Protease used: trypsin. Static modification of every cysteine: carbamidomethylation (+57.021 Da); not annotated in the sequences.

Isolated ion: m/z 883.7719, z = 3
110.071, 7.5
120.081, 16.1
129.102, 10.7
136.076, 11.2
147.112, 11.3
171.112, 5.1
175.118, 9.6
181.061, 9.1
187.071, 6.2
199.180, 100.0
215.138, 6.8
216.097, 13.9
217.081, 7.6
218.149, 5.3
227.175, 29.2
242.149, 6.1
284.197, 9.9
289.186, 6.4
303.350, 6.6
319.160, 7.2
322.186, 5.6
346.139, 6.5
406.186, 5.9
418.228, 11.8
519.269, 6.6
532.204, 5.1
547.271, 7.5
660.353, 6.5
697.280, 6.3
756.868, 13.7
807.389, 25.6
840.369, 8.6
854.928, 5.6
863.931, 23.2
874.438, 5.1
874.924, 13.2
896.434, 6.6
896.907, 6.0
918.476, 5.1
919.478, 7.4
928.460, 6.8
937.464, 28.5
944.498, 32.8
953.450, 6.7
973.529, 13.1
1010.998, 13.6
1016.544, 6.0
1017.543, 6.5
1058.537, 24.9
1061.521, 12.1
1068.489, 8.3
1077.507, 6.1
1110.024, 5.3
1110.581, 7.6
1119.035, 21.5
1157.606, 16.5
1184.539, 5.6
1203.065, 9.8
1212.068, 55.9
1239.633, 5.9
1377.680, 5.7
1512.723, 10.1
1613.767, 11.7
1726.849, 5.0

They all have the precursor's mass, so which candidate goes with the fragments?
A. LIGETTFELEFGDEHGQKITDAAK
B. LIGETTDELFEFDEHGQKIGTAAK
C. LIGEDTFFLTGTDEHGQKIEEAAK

C - LIGEDTFFLTGTDEHGQKIEEAAK.

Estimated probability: 0.99
Peak assignments:
- a2, 199.180
- y22^2+, 1212.068
- b2, 227.175
- y17^2+, 937.464
- y15^2+, 807.389
- y16^2+, 863.931
- y20^2+, 1119.035
- Imm-F, 120.081
- y14^2+, 756.868
- y18^2+, 1010.998
- y9, 973.529
- y19^2+, 1061.521
- y4, 418.228
- y15, 1613.767
- y1, 147.112
- y1-18, 129.102
- y14, 1512.723
- b3, 284.197
- y22-18^2+, 1203.065
- y10, 1110.581
- int. DT, 217.081
- y5, 547.271
- Imm-H, 110.071
- y17-18^2+, 928.460
- int. LT, 215.138
- y6, 660.353
- y3, 289.186
- int. GE, 187.071
- y11, 1239.633
- y16-18^2+, 854.928
- y2, 218.149
- y20-18^2+, 1110.024
- int. IG, 171.112
- y16, 1726.849